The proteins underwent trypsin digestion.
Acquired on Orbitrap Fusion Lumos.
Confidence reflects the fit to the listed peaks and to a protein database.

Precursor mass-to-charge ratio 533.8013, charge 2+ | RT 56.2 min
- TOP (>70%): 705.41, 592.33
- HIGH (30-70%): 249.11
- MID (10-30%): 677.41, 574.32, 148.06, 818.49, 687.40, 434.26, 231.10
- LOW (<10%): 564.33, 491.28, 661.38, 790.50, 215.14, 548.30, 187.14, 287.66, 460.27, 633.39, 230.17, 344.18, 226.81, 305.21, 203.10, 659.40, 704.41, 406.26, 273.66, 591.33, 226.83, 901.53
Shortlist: {"(+304.21)-EGTLITE": "99%"}
PTMs: a TMTpro tag on the N-terminus; Molecular formula: C40[13C]7H80N8[15N]2O17; Monoisotopic mass: 1065.5878 Da; Precursor mass error: +0.2 ppm; Share of listed intensity explained: 92%; Bonds covered: 6 of 6
Ions assigned: y1 148.06, y2 249.11, b1 434.26, b2 491.28, b3 592.33, b4 705.41, b5 818.49, y2-H2O 231.10, y3-H2O 344.18, b3-H2O 574.32, b4-H2O 687.40, b6-H2O 901.53, a1 406.26, a3 564.33, a4 677.41, a5 790.50, int(TL-CO) 187.14, int(TL) 215.14, whole tag 305.21